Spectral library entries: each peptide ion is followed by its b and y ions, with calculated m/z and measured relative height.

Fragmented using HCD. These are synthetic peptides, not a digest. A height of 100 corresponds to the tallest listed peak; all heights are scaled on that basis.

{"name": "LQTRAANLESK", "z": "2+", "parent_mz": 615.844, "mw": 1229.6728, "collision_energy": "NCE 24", "ms2": [[147.113,18,"y1"],[234.145,100,"y2"],[242.150,9,"b2"],[363.187,10,"y3"],[378.212,2,"b7^2"],[434.754,5,"b8^2"],[476.271,5,"y4"],[495.272,4,"y9^2"],[499.275,6,"b9^2"],[542.791,7,"b10^2"],[559.302,5,"y10^2"],[590.314,5,"y5"],[641.373,5,"b6"],[661.352,2,"y6"],[732.389,3,"y7"],[755.416,10,"b7"],[868.500,19,"b8"],[989.537,9,"y9"],[997.543,96,"b9"],[1084.575,25,"b10"]]}

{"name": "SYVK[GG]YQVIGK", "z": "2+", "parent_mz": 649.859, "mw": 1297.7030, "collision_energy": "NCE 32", "ms2": [[147.113,12,"y1"],[204.134,87,"y2"],[251.103,96,"b2"],[317.218,50,"y3"],[350.171,12,"b3"],[416.287,28,"y4"],[475.277,11,"y7^2"],[524.811,39,"y8^2"],[544.345,23,"y5"],[592.309,10,"b4"],[606.343,7,"y9^2"],[707.409,100,"y6"],[755.372,5,"b5"],[883.431,6,"b6"],[949.547,78,"y7"],[982.499,8,"b7"],[1048.615,48,"y8"],[1095.583,4,"b8"]]}

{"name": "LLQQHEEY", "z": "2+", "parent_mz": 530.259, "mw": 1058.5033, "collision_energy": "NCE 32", "ms2": [[182.081,71,"y1"],[227.175,52,"b2"],[355.234,9,"b3"],[375.201,3,"b6^2"],[417.175,6,"y6^2"],[440.166,4,"y3"],[473.717,9,"y7^2"],[483.293,3,"b4"],[577.225,100,"y4"],[620.352,9,"b5"],[705.284,23,"y5"],[749.394,15,"b6"],[833.342,64,"y6"],[878.437,21,"b7"],[946.427,58,"y7"]]}

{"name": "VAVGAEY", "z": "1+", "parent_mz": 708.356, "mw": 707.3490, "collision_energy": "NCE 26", "ms2": [[171.113,13,"b2"],[182.081,3,"y1"],[270.181,11,"b3"],[311.124,18,"y2"],[327.203,16,"b4"],[382.161,8,"y3"],[398.240,60,"b5"],[439.182,29,"y4"],[527.282,100,"b6"],[538.251,91,"y5"],[609.288,10,"y6"]]}